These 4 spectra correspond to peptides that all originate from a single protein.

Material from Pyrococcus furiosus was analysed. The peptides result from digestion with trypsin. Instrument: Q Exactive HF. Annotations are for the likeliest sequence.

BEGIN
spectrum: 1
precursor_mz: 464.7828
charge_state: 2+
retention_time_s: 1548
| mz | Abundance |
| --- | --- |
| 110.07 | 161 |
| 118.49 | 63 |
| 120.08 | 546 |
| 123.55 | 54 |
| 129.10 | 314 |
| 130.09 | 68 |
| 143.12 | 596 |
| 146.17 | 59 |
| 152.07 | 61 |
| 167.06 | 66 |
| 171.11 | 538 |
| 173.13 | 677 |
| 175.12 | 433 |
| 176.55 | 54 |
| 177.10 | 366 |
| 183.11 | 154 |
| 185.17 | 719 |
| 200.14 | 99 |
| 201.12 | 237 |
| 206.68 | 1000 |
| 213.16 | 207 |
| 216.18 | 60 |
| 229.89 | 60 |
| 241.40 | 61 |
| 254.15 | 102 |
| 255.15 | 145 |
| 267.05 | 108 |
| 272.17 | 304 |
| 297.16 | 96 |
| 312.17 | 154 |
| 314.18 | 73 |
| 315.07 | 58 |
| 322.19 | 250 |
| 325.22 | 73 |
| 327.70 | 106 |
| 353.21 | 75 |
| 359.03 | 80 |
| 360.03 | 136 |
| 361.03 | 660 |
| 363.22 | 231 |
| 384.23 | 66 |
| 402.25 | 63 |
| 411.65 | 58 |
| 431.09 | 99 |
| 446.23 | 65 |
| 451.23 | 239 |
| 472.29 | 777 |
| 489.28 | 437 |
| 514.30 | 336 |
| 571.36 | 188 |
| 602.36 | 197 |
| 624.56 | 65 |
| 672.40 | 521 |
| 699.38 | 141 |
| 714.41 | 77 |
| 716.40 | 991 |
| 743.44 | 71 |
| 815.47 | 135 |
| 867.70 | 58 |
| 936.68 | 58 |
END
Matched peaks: 175.12 is y1 | 402.25 is y4 | 489.28 is y5 | 602.36 is y6 | 716.40 is y7 | 815.47 is y8 | 213.16 is b2 | 314.18 is y3-NH3 | 185.17 is a2
Candidate peptides:
- IVNLSAGVR (very high, 99%)

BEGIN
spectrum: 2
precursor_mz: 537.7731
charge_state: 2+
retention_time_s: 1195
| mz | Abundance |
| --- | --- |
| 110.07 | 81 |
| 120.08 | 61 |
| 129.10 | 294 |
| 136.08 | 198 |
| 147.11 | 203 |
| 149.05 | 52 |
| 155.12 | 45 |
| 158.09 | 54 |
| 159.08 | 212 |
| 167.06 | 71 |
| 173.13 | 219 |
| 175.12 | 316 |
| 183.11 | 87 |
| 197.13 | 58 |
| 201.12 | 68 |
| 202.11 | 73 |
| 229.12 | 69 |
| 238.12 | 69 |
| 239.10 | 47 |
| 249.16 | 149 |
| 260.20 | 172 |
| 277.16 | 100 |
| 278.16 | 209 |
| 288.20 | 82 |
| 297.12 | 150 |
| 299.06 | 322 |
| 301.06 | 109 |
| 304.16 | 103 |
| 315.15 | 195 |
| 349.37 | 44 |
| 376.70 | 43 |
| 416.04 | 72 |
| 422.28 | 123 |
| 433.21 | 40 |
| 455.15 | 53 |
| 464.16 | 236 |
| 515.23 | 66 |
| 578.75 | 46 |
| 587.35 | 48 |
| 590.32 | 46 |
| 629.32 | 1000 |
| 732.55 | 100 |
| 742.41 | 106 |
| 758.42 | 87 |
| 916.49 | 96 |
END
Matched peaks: 175.12 is y1 | 304.16 is y2 | 433.21 is y3 | 629.32 is y5 | 742.41 is y6 | 916.49 is y8 | 159.08 is b2 | 158.09 is y1-NH3
Candidate peptides:
- TGSSLPVEER (very high, 99%)

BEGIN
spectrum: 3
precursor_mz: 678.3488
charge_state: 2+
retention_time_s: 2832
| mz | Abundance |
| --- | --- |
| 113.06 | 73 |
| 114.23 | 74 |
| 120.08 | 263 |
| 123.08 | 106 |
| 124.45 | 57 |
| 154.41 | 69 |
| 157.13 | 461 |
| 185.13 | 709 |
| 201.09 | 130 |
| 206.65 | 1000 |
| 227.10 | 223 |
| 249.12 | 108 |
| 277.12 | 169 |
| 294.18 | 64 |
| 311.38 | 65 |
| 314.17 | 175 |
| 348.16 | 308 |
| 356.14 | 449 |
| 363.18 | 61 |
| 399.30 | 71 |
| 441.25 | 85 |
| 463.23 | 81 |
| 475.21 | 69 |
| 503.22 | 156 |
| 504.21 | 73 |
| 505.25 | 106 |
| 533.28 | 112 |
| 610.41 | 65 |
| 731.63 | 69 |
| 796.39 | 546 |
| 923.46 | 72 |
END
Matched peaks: 294.18 is y2 | 441.25 is y3 | 796.39 is y6 | 185.13 is b2 | 314.17 is b3 | 157.13 is a2 | 348.16 is int AEF | 356.14 is int PEE | 120.08 is imm F
Candidate peptides:
- IAEFVPEEFFK (very high, 99%)

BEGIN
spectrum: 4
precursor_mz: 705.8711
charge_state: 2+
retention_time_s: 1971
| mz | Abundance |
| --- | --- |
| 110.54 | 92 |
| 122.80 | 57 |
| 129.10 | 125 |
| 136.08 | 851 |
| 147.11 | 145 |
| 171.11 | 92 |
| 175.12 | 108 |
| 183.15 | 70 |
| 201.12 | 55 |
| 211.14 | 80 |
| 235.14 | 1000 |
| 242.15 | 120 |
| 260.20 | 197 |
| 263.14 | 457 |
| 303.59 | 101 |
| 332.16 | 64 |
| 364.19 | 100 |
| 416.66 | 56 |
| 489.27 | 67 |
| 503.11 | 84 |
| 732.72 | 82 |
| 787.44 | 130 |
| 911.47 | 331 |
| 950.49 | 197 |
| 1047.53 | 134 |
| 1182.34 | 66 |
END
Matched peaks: 147.11 is y1 | 260.20 is y2 | 489.27 is y4 | 787.44 is y7 | 950.49 is y8 | 1047.53 is y9 | 263.14 is b2 | 364.19 is b3 | 129.10 is y1-H2O | 235.14 is a2 | 201.12 is int VT | 332.16 is int PYA | 136.08 is imm Y
Candidate peptides:
- YVTPYANINDIK (high, 90%)

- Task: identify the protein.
  RNA ligase (PFDSM3638_01895, A0A5C0XN10).

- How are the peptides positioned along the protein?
  IVNLSAGVR (71-79), IAEFVPEEFFK (124-134), TGSSLPVEER (176-185), YVTPYANINDIK (239-250).

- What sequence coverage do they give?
  11% of the sequence (42 out of 379 residues).